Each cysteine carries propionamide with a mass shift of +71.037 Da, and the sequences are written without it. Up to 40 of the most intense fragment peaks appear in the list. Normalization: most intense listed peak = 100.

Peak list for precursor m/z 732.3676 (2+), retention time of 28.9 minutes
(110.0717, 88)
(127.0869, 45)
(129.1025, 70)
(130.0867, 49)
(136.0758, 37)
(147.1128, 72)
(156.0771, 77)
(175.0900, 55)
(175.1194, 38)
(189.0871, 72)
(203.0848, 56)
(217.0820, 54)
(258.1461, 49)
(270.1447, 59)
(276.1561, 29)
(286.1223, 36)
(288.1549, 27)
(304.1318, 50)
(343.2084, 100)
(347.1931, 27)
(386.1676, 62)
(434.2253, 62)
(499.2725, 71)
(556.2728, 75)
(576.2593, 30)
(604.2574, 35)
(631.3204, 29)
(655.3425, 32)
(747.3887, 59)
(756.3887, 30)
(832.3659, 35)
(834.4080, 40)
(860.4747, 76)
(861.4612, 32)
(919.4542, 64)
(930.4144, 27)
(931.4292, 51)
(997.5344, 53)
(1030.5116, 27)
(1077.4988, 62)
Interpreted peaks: 147.1128: y1; 276.1561: y2; 347.1931: y3; 434.2253: y4; 747.3887: y7; 860.4747: y8; 997.5344: y9; 499.2725: y9^2+; 631.3204: y11^2+; 203.0848: b2; 304.1318: b3; 604.2574: b5; 832.3659: b7; 931.4292: b8; 1030.5116: b9; 129.1025: y1-H2O; 130.0867: y1-NH3; 258.1461: y2-H2O; 286.1223: b3-H2O; 175.0900: a2; 576.2593: a5; 110.0717: imm H; 136.0758: imm Y
Assignment: AMTYHLDVVSAEK (0.99)
Modifications: none
Molecular formula: C64H102N16O21S
Monoisotopic mass: 1462.7126 Da
Precursor mass error: +5.5 ppm
Backbone bonds with an ion: 11 of 12
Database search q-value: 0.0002
Residues the ladder does not order: A1-M2

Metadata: Proteolysis: trypsin. Measured on Q Exactive.